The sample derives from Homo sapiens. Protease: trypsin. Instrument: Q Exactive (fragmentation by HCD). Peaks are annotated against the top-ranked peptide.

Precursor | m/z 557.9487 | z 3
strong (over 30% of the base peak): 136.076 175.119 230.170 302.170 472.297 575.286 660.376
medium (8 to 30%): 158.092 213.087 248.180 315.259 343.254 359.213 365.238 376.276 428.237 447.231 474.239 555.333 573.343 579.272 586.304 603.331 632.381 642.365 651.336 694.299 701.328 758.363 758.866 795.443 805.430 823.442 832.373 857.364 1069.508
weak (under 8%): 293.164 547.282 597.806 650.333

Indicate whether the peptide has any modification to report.
Yes, it bears a TMT 6/10/11-plex tag on the N-terminus.

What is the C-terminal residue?
Arginine (R)

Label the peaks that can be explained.
y1 +R	175.119
y5	603.331
y5^2	302.170
b1 +[TMT6plex]-I	343.254
b2 +E	472.297
b3 +T	573.343
b4 +S	660.376
b5 +Y	823.442
b7 +MD	1069.508
y1-17	158.092
y3-17	428.237
y5-17	586.304
y5-18^2	293.164
y6-17	701.328
y7-17	832.373
b3-18	555.333
b4-18	642.365
b5-18	805.430
a1	315.259
a4	632.381
a5	795.443
imm(Y)	136.076
cleaved tag	230.170

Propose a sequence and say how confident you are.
{"[TMT6plex]-IETSYMDGTNRR": "firm, 99%"}

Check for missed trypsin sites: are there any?
Total missed: 1 (after R11).